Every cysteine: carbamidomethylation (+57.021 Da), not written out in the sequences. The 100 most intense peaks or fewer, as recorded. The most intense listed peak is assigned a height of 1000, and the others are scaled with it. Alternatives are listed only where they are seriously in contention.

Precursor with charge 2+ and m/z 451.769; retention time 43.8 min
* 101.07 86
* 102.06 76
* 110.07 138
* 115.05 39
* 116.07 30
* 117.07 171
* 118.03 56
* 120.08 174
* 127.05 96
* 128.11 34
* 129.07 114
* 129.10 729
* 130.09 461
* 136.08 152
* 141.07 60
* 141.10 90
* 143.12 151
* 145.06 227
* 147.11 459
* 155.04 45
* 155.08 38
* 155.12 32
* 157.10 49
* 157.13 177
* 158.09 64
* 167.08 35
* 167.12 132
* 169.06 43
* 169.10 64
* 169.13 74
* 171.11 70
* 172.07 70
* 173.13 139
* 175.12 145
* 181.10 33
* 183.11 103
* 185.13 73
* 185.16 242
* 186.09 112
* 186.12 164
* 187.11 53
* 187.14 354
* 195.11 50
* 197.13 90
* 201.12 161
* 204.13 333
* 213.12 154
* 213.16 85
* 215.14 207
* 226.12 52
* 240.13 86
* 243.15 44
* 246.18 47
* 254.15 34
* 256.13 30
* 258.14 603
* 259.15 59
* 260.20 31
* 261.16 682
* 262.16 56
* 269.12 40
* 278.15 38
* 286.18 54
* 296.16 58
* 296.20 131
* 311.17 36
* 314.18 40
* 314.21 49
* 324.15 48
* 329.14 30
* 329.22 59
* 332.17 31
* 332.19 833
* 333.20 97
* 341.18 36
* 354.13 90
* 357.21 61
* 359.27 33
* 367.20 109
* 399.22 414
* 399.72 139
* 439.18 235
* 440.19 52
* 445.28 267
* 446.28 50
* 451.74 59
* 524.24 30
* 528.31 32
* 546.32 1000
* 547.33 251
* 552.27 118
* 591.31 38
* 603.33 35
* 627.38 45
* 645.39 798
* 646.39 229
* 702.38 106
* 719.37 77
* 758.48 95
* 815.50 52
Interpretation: SGLVTIAGGK
Conf.: firm
Could also be: n/a
Elemental formula: C39H71N11O13
Intensity explained: 73%
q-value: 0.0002
Protein match: Glycerol-3-phosphate dehydrogenase (Bm6013, A0A4E9FJV0)
Protein positions: 433-442
Protein's organism: Brugia malayi
Observed mass: 901.523 Da
Explained peaks:
m/z 147.11: y1
m/z 204.13: y2
m/z 261.16: y3
m/z 332.19: y4
m/z 445.28: y5
m/z 546.32: y6
m/z 645.39: y7
m/z 758.48: y8
m/z 815.50: y9
m/z 145.06: b2
m/z 258.14: b3
m/z 357.21: b4
m/z 129.10: y1-H2O
m/z 130.09: y1-NH3
m/z 186.12: y2-H2O
m/z 187.11: y2-NH3
m/z 243.15: y3-H2O
m/z 314.18: y4-H2O
m/z 528.31: y6-H2O
m/z 627.38: y7-H2O
m/z 127.05: b2-H2O
m/z 240.13: b3-H2O
m/z 117.07: a2
m/z 329.22: a4
m/z 101.07: internal AG-CO
m/z 115.05: internal GG
m/z 129.07: internal AG
m/z 143.12: internal GL-CO
m/z 157.13: internal IA-CO
m/z 171.11: internal GL
m/z 173.13: internal VT-CO
m/z 183.11: internal VT-H2O
m/z 185.13: internal IA
m/z 185.16: internal LV-CO
m/z 186.09: internal AGG
m/z 187.14: internal TI-CO
m/z 197.13: internal TI-H2O
m/z 201.12: internal VT
m/z 213.16: internal LV
m/z 215.14: internal TI
m/z 286.18: internal TIA
m/z 296.20: internal LVT-H2O
m/z 314.21: internal LVT
m/z 259.15: b3 M+1
m/z 262.16: y3 M+1
m/z 333.20: y4 M+1
m/z 446.28: y5 M+1
m/z 547.33: y6 M+1
m/z 646.39: y7 M+1

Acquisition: The sample was sourced from Brugia malayi. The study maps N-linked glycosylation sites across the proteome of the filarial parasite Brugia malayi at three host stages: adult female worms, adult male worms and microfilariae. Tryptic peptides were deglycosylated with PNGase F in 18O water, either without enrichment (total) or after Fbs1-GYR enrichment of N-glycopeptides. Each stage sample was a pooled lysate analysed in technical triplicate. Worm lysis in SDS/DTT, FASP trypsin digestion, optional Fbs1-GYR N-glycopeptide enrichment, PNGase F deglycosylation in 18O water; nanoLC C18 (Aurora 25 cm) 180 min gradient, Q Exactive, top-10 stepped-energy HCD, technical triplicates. Sample conditions: material: microfilariae; time: microfilariae; treatment: PNGase F deglycosylation in 18O water; extract: total tryptic peptides (no enrichment). Enzyme used for proteolysis: trypsin. Fragmentation was carried out by HCD, with Q Exactive as the instrument.